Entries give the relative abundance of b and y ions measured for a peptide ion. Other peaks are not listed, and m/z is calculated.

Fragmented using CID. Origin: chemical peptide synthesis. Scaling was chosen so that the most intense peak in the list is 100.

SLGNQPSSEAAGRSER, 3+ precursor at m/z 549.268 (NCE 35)
175.119, 1 [y1]
201.123, 4 [b2]
258.145, 1 [b3]
274.151, 1 [y4^2]
302.662, 1 [y5^2]
304.162, 1 [y2]
338.180, 1 [y6^2]
372.188, 2 [b4]
373.699, 1 [y7^2]
391.194, 1 [y3]
438.220, 1 [y8^2]
481.736, 1 [y9^2]
500.246, 5 [b5]
525.252, 2 [y10^2]
573.779, 30 [y11^2]
597.299, 1 [b6]
604.316, 1 [y5]
628.305, 1 [b13^2]
637.808, 11 [y12^2]
671.821, 1 [b14^2]
675.353, 1 [y6]
684.331, 1 [b7]
694.829, 8 [y13^2]
723.340, 100 [y14^2]
736.342, 1 [b15^2]
746.390, 1 [y7]
771.363, 1 [b8]
779.882, 1 [y15^2]
875.433, 1 [y8]
900.406, 1 [b9]
971.443, 1 [b10]
1042.480, 1 [b11]
1099.501, 1 [b12]

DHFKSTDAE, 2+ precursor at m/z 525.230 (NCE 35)
148.060, 5 [y1]
219.098, 12 [y2]
253.093, 34 [b2]
308.148, 6 [b5^2]
334.124, 3 [y3]
399.187, 10 [y7^2]
400.162, 27 [b3]
416.185, 14 [b7^2]
435.172, 9 [y4]
451.704, 100 [b8^2]
467.717, 65 [y8^2]
528.257, 4 [b4]
615.289, 8 [b5]
650.299, 30 [y6]
716.336, 8 [b6]
797.368, 52 [y7]
831.363, 21 [b7]
902.400, 66 [b8]
934.427, 1 [y8]

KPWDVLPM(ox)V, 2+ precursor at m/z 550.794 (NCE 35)
226.155, 3 [b2]
264.134, 1 [b4^2]
265.122, 5 [y2]
362.174, 90 [y3]
370.211, 1 [b6^2]
412.234, 2 [b3]
418.737, 7 [b7^2]
475.258, 10 [y4]
492.255, 76 [b8^2]
527.261, 8 [b4]
574.327, 1 [y5]
626.330, 9 [b5]
689.354, 1 [y6]
739.414, 100 [b6]
836.466, 3 [b7]
875.433, 3 [y7]
972.486, 1 [y8]
983.502, 4 [b8]

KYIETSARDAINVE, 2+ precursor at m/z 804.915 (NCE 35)
247.129, 2 [y2]
292.166, 1 [b2]
361.172, 2 [y3]
397.208, 1 [b7^2]
405.250, 2 [b3]
444.233, 1 [y8^2]
474.256, 1 [y4]
475.259, 1 [b8^2]
532.772, 1 [b9^2]
534.292, 3 [b4]
538.273, 1 [y10^2]
545.293, 2 [y5]
568.291, 4 [b10^2]
602.794, 2 [y11^2]
624.833, 12 [b11^2]
635.340, 3 [b5]
659.336, 2 [y12^2]
660.320, 2 [y6]
681.854, 50 [b12^2]
722.372, 21 [b6]
731.388, 100 [b13^2]
793.409, 1 [b7]
816.421, 4 [y7]
887.458, 5 [y8]
949.510, 4 [b8]
974.490, 9 [y9]
1064.537, 10 [b9]
1075.538, 14 [y10]
1135.574, 7 [b10]
1204.580, 12 [y11]
1248.658, 20 [b11]
1317.664, 12 [y12]
1362.701, 3 [b12]
1461.770, 1 [b13]
1480.728, 9 [y13]

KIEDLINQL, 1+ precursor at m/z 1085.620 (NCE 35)
371.229, 6 [b3]
374.203, 5 [y3]
486.256, 24 [b4]
487.287, 2 [y4]
599.340, 25 [b5]
600.372, 10 [y5]
712.424, 98 [b6]
715.398, 4 [y6]
826.467, 46 [b7]
844.441, 3 [y7]
954.525, 100 [b8]
957.525, 4 [y8]